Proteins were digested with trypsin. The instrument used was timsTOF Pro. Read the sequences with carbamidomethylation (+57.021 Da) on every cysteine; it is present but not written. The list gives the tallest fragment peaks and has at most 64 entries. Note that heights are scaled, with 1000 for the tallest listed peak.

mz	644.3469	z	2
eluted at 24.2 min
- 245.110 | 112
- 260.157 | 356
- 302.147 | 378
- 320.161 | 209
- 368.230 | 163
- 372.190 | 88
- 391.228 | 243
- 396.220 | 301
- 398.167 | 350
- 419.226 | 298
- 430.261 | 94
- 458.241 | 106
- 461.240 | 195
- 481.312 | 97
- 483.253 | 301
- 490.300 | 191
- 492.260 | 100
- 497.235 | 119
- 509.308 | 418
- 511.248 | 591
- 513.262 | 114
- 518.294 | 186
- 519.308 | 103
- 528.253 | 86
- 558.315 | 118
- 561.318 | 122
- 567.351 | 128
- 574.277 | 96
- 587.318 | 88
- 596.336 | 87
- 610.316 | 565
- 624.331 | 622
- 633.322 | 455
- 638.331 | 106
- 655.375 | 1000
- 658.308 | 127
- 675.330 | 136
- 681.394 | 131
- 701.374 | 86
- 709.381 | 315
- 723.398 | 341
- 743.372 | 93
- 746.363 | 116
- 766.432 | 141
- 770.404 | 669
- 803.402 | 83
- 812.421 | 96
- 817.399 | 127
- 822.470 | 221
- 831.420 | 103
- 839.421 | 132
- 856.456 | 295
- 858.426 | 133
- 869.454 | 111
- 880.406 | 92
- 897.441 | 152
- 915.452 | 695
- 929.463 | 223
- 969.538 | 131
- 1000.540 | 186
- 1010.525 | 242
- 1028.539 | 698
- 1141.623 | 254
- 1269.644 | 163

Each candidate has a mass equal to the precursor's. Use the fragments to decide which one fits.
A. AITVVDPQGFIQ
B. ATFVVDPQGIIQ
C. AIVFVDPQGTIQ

ATFVVDPQGIIQ, candidate B. Ion matches (b and y): 3 for A, 13 for B and 3 for C.

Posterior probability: 0.99
Ion assignments: y2 260.157 | b3-H2O 302.147 | b3 320.161 | PQGI internal 396.220 | DPQG internal 398.167 | b4 419.226 | y4 430.261 | FVVD internal 461.240 | a5 490.300 | PQGII internal 509.308 | b5 518.294 | y5 558.315 | b6 633.322 | y6 655.375 | y7 770.404 | b8 858.426 | y8 869.454 | b9-H2O 897.441 | b9 915.452 | a10 1000.540 | b10-H2O 1010.525 | b10 1028.539 | b11 1141.623